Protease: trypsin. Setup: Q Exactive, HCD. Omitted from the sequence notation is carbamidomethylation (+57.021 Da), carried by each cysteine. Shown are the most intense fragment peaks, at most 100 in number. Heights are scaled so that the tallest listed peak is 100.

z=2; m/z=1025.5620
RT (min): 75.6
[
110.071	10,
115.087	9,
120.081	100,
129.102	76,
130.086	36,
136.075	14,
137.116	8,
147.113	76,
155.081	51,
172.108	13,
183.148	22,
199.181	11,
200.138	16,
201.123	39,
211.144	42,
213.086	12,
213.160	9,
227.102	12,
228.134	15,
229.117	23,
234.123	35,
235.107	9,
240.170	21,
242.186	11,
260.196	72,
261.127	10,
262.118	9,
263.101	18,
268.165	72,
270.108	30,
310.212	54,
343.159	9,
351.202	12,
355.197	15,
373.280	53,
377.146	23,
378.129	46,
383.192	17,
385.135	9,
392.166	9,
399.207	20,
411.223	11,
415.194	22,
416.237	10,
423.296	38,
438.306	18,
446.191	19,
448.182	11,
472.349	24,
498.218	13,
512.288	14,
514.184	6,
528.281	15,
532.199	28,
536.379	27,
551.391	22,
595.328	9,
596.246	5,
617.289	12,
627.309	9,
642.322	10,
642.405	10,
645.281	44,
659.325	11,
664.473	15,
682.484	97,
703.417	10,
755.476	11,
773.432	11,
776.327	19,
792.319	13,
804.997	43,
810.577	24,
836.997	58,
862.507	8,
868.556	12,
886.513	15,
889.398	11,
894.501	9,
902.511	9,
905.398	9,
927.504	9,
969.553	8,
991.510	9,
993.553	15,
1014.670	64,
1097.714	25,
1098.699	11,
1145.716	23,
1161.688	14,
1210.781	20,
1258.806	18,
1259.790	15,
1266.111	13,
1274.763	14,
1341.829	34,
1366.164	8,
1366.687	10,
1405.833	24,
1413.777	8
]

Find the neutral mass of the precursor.
Using (m/z − 1.00728) × 2, the mass is 2049.109 Da.

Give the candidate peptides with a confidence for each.
- FDDPGLM(ox)LMGFKPLVLLK - 90%
- FDDPGLMLM(ox)GFKPLVLLK - 5%
Same sequence; the site is what is uncertain.

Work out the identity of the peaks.
120.081 = immonium F | 129.102 = y1-H2O | 130.086 = y1-NH3 | 147.113 = y1 | 235.107 = a2 | 242.186 = y2-H2O | 260.196 = y2 | 263.101 = b2 | 268.165 = internal PGL | 270.108 = internal DPG | 310.212 = internal PLV | 373.280 = y3 | 378.129 = b3 | 383.192 = internal DPGL | 385.135 = internal DDPG | 392.166 = internal M(ox)LM | 423.296 = internal PLVL | 438.306 = internal KPLV | 472.349 = y4 | 514.184 = b5-H2O | 528.281 = internal PGLM(ox)L | 532.199 = b5 | 536.379 = internal PLVLL | 617.289 = a6 | 645.281 = b6 | 659.325 = internal PGLM(ox)LM | 682.484 = y6 | 703.417 = y12^2 | 792.319 = b7 | 804.997 = y15-CH4SO^2 | 810.577 = y7 | 836.997 = y15^2 | 862.507 = y16-CH4SO^2 | 894.501 = y16^2 | 905.398 = b8 | 993.553 = p-CH4SO^2 | 1014.670 = y9 | 1145.716 = y10 | 1258.806 = y11 | 1341.829 = y12-CH4SO | 1405.833 = y12

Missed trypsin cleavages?
Zero missed sites.

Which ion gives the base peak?
m/z 120.081 is assigned as immonium F, that is, the immonium ion of phenylalanine.

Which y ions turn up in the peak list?
y1, y2, y3, y4, y6, y7, y9, y10, y11, y12, y15 and y16.

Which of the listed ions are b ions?
b2, b3, b5, b6, b7 and b8.